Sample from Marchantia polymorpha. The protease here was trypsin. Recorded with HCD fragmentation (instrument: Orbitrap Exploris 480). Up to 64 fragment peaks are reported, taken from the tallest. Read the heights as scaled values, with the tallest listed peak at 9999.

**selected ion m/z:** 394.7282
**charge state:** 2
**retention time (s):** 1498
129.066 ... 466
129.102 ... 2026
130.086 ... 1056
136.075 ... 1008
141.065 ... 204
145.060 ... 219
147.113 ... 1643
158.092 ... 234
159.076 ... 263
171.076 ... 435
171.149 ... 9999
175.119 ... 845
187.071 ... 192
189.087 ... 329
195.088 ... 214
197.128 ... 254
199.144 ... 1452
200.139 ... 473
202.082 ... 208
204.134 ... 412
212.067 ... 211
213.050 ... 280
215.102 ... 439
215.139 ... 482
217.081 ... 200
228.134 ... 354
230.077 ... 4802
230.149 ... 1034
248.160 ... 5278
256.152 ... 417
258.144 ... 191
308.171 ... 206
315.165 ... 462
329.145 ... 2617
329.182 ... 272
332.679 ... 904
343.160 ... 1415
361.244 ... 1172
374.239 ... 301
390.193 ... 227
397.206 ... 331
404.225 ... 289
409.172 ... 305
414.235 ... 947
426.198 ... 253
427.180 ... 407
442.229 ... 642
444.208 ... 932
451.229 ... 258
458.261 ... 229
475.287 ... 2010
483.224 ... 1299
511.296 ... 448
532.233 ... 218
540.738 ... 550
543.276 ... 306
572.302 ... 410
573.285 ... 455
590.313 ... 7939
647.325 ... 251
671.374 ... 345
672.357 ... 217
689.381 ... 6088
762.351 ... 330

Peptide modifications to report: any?
No, none to report.

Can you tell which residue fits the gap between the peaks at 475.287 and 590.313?
gap=115.026; residue=aspartate (D); residue mass=115.027

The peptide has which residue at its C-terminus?
Lysine, written K.

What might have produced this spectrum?
* VVDNITK (firm, 99%)

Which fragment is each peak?
| m/z | ion |
|---|---|
| 129.10 | y1-H2O+ |
| 130.09 | y1-NH3+ |
| 147.11 | y1+ |
| 171.15 | a2+ |
| 197.13 | internal IT-H2O |
| 199.14 | b2+ |
| 200.14 | internal NI-CO |
| 202.08 | internal DN-CO |
| 215.10 | internal VD |
| 215.14 | internal IT |
| 228.13 | internal NI |
| 230.08 | internal DN |
| 230.15 | y2-H2O+ |
| 248.16 | y2+ |
| 329.15 | internal VDN |
| 329.18 | internal NIT |
| 343.16 | internal DNI |
| 361.24 | y3+ |
| 442.23 | internal VDNI |
| 444.21 | internal DNIT |
| 458.26 | y4-NH3+ |
| 475.29 | y4+ |
| 572.30 | y5-H2O+ |
| 573.29 | y5-NH3+ |
| 590.31 | y5+ |
| 671.37 | y6-H2O+ |
| 672.36 | y6-NH3+ |
| 689.38 | y6+ |

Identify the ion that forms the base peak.
The annotation at m/z 171.149 is a2+, which stands for the first 2 residues (VV), charge 1+, minus CO.

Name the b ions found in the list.
b2.